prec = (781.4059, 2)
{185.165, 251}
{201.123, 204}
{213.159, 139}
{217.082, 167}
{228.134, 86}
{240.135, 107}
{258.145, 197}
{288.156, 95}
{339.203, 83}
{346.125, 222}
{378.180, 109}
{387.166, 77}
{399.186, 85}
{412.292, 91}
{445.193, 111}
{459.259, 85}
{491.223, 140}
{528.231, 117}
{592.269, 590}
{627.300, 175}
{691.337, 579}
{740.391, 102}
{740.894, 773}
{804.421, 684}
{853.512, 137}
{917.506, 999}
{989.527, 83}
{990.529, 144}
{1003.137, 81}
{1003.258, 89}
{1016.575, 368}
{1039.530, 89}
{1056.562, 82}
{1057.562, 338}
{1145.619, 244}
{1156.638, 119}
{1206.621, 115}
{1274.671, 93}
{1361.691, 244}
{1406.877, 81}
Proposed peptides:
* SLSEEVLLVTSNDR [0.99]
Mods: none
Formula: C65H112N18O26
Theoretical neutral mass: 1560.7995 Da
Share of listed intensity explained: 67%
Cleavages seen: 9 of 13
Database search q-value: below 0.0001
Protein: Chlorophyllide reductase, BchX subunit (bchX, Q8KCJ6)
Protein positions: 168-181
Species: Chlorobaculum tepidum
Measured neutral mass: 1560.797 Da
Order not shown by the fragments: S1-L2, S11-R14
Fragment ions:
int VL-28 185.17
b2 201.12
int VL 213.16
int SE 217.08
b3 288.16
int SEE 346.13
y3-17 387.17
b4-18 399.19
int SEEV 445.19
y8^2 459.26
y4 491.22
b5-18 528.23
y5 592.27
b6-18 627.30
y6 691.34
b7-18 740.39
y7 804.42
y8 917.51
y9 1016.58
y10 1145.62
y11 1274.67
y12 1361.69

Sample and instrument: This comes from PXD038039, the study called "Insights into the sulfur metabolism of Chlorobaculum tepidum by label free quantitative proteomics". The sample analysed here came from Chlorobaculum tepidum TLS. Recorded for this sample: material: whole cell lysate; time: 40 hours post incubation. Enzymatic digestion was performed using trypsin. Precursor fragmentation: HCD.